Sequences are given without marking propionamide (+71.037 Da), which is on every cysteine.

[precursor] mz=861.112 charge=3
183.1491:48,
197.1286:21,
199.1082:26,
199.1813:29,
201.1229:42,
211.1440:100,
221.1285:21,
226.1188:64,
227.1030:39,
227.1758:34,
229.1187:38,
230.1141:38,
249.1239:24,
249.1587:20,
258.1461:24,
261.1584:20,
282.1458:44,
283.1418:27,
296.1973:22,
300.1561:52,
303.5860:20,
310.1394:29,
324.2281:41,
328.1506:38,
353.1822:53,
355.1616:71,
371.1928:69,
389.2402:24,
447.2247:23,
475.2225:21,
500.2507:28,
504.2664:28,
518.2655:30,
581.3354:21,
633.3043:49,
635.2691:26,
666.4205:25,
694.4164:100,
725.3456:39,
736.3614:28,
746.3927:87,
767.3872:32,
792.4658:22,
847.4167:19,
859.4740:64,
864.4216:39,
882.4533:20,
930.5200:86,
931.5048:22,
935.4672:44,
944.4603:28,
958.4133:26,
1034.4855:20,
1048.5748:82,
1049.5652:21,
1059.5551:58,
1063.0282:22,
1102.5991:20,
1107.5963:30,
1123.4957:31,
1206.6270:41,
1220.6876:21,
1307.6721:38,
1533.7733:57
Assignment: PLIPTTAPQEPETFEAIIEDIEK, probability 99%
Matched intensity: 69%
Source protein: Aromatic-L-amino-acid decarboxylase (DDC, P27718)
Residues: 40-62
Observed mass: 2580.314 Da
Annotated peaks: 183.1491: a2, 199.1082: int PT, 199.1813: int LI-CO, 201.1229: int DI-CO, 211.1440: b2, 221.1285: int TF-CO, 226.1188: int PQ, 227.1030: int EP, 227.1758: int LI, 229.1187: int DI, 249.1239: int TF, 258.1461: y2-H2O, 282.1458: int PTT-H2O, 300.1561: int PTT, 310.1394: int PET-H2O, 324.2281: b3, 328.1506: int PET, 355.1616: int PQE, 371.1928: int PTTA, 389.2402: y3, 504.2664: y4, 633.3043: y5, 666.4205: a7, 694.4164: b7, 746.3927: y6, 767.3872: y13^2, 859.4740: y7, 930.5200: y8, 935.4672: y16-H2O^2, 944.4603: y16^2, 1048.5748: b10, 1059.5551: y9, 1206.6270: y10, 1307.6721: y11, 1533.7733: y13

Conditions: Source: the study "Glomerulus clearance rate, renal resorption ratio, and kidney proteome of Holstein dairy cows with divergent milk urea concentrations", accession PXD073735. Organism of origin: Bos taurus. Recorded for this sample: strain: German Holstein; material: kidney cortex and medulla; medium: total mixed ration, 15% crude protein. Enzyme: trypsin. Acquired on Q Exactive HF.